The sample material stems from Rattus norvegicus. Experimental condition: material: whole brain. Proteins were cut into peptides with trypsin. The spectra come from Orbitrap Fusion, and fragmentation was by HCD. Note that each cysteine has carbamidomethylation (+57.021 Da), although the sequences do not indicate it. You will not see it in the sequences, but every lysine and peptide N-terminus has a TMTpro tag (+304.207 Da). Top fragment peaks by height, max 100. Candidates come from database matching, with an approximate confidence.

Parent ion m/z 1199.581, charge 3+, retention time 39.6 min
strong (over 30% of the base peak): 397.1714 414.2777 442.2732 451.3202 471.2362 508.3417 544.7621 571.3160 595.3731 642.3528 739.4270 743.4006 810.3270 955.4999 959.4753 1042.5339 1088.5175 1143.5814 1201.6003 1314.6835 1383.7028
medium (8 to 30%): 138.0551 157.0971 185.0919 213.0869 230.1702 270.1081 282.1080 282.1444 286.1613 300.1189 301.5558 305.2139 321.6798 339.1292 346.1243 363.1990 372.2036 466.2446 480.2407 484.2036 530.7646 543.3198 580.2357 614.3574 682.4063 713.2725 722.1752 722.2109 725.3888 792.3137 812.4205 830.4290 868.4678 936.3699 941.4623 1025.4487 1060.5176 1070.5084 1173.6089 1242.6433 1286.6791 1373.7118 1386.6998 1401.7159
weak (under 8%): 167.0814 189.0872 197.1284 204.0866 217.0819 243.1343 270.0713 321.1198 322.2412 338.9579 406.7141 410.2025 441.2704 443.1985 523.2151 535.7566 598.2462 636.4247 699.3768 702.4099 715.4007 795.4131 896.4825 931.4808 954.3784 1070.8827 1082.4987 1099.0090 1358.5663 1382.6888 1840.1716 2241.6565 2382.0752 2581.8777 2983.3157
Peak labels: y1 451.32; y2 508.34; y3 595.37; y4 682.41; y5 739.43; y6 868.47; y7 955.50; y8 1042.53; y9 1143.58; y10 1242.64; y12 1386.70; b1 442.27; b2 571.32; b2++ 286.16; b3 642.35; b3++ 321.68; b4 743.40; b4++ 372.20; b5 830.43; b6 959.48; b6++ 480.24; b7 1088.52; b7++ 544.76; b8 1201.60; b9 1314.68; b10 1401.72; b4-H2O 725.39; b4-H2O++ 363.20; b5-H2O 812.42; b5-H2O++ 406.71; b6-H2O 941.46; b6-H2O++ 471.24; b7-H2O 1070.51; b7-H2O++ 535.76; b10-H2O 1383.70; a1 414.28; a2 543.32; a3 614.36; a4 715.40; a6 931.48; a7 1060.52; a8 1173.61; SP-CO internal 157.10; SP-H2O internal 167.08; SP internal 185.09; TS internal 189.09; PD internal 213.09; SE internal 217.08; EI internal 243.13; GPD internal 270.11; PSD-H2O internal 282.11; SPP internal 282.14; PSD internal 300.12; SEE internal 346.12; PPSD internal 397.17; PPSDS internal 484.20; cleaved tag 305.21
Sequence: HEATSEEILSPPSDSGGPDGSVTSSEGSSGK
Conf.: confident, 99%
Other contenders: none close
Mods: only the fixed ones
Calculated monoisotopic mass: 3595.7259 Da
Explained intensity: 79%
Bond coverage: 21 of 30
Residues whose order the peaks leave open: P11-D19, G20-S21